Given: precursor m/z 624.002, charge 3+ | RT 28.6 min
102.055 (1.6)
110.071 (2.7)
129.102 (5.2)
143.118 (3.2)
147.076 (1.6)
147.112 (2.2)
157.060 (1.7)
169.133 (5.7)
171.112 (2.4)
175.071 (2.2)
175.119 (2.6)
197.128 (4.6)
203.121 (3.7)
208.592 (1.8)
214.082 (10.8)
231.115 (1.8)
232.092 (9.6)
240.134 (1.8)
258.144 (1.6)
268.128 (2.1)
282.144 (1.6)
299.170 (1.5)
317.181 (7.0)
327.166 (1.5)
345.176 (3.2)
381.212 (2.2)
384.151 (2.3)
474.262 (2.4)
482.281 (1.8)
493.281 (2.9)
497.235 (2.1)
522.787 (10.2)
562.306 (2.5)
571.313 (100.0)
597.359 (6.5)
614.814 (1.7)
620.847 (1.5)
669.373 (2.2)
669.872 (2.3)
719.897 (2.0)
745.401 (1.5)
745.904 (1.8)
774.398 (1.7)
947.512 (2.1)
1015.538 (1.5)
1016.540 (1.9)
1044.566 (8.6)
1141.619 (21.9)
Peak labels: [(110.071, "imm(H)"), (143.118, "internal GL-CO"), (147.076, "a2"), (157.060, "b2-H2O"), (169.133, "internal PV-CO"), (171.112, "internal GL"), (175.071, "b2"), (175.119, "y1"), (197.128, "internal PV"), (214.082, "b3-H2O"), (232.092, "b3"), (240.134, "internal SGL-H2O"), (258.144, "internal SGL"), (282.144, "internal PPS"), (317.181, "a4"), (327.166, "b4-H2O"), (345.176, "b4"), (381.212, "internal VPPS"), (474.262, "y9^2"), (482.281, "y4"), (522.787, "y10^2"), (562.306, "y11-H2O^2"), (571.313, "y11^2"), (620.847, "y12^2"), (669.373, "y13^2"), (669.872, "y13^2 M+1"), (719.897, "y14^2"), (947.512, "y9"), (1044.566, "y10"), (1141.619, "y11")]
Top candidate: SSGLSTPVPPSAGHLAHVR
Confidence: secure, 99%
PTMs: none
Calculated monoisotopic mass: 1868.9857 Da
Share of listed intensity explained: 84%
Cleavages seen: 11 of 18
Source protein: KN motif and ankyrin repeat domain-containing protein 2 (KANK2, Q63ZY3)
Species: Homo sapiens
Measured neutral mass: 1868.984 Da
Residues whose order the peaks leave open: S11-L15, A16-V18

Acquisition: This sample is of Homo sapiens origin. The sample: material: right atrium biopsy; clinical group: mitral valve regurgitation; fraction: 9. Proteins were subjected to digestion with trypsin. Acquisition details: instrument Q Exactive, fragmentation HCD.